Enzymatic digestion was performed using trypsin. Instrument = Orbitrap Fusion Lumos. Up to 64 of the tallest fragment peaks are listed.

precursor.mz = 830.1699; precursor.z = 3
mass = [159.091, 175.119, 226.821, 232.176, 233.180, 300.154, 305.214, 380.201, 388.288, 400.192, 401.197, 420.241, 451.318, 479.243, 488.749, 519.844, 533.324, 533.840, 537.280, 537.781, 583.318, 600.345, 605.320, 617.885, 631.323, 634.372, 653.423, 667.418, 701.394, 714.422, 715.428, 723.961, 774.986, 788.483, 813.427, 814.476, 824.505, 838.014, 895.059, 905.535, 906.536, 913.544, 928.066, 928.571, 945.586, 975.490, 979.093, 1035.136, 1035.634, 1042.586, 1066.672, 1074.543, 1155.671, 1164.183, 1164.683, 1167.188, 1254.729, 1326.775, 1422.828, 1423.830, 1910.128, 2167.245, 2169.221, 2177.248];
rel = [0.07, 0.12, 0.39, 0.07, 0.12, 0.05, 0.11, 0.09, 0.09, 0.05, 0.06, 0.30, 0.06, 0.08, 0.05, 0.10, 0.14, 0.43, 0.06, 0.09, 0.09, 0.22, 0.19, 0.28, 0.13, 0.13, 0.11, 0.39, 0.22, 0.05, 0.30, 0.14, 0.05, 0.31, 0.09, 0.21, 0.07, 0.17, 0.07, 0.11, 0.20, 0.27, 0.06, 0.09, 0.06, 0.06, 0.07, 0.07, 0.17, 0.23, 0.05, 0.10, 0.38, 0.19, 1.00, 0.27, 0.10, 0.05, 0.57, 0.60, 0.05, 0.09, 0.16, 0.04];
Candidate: (+304.21)-DLTK(+304.21)PAVLEVITPTQVR (confidence 0.99)
Modified residues: a TMTpro tag on the N-terminus and a TMTpro tag on K4 | Matched intensity: 53% | Bond coverage: 12 of 16 | Precursor neutral mass: 2487.488 Da | Order taken from the database: P5-A6, P13-V16
Peak identities: 175.119 = y1 | 300.154 = int TPT | 305.214 = tag ion | 420.241 = b1 | 533.324 = b2 | 533.840 = b4^2 | 583.318 = y5-NH3 | 600.345 = y5 | 617.885 = b6^2 | 634.372 = b3 | 667.418 = b7^2 | 701.394 = y6 | 723.961 = b8^2 | 788.483 = b9^2 | 814.476 = y7 | 838.014 = b10^2 | 913.544 = y8 | 928.066 = y14^2 | 928.571 = y14^2+i | 1035.136 = y16^2 | 1042.586 = y9 | 1066.672 = b4 | 1155.671 = y10 | 1254.729 = y11 | 1422.828 = y13 | 1423.830 = y13+i